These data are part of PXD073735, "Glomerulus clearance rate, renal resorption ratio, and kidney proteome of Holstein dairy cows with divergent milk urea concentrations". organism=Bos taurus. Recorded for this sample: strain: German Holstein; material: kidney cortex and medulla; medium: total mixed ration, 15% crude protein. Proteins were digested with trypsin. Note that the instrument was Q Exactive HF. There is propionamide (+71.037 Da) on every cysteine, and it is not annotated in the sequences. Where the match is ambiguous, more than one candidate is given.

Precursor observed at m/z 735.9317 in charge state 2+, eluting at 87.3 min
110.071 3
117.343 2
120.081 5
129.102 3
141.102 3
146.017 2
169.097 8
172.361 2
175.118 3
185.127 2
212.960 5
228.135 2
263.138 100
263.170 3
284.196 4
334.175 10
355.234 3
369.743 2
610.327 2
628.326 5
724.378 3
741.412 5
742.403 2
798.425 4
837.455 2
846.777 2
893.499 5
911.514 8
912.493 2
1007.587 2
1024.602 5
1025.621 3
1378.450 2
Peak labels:
| m/z | ion |
|---|---|
| 263.14 | y2 +PF |
| 334.18 | y3 +A |
| 284.20 | b3 +IGL |
| 628.33 | b6 +NET |
| 741.41 | b7 +L |
| 911.51 | b9 +LG |
| 1024.60 | b10 +I |
| 893.50 | b9-H2O |
| 141.10 | int AP-CO |
| 169.10 | int AP |
| 185.13 | int IA |
| 228.14 | int LN |
| 355.23 | int GIIA |
| 120.08 | Imm-F |
Peptide candidates:
1. IGLNETLLGIIAPF: high
Mods: none; Molecular formula: C70H115N15O19; Intensity explained: 77%; Bonds covered: 7 of 13; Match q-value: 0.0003; Measured neutral mass: 1469.849 Da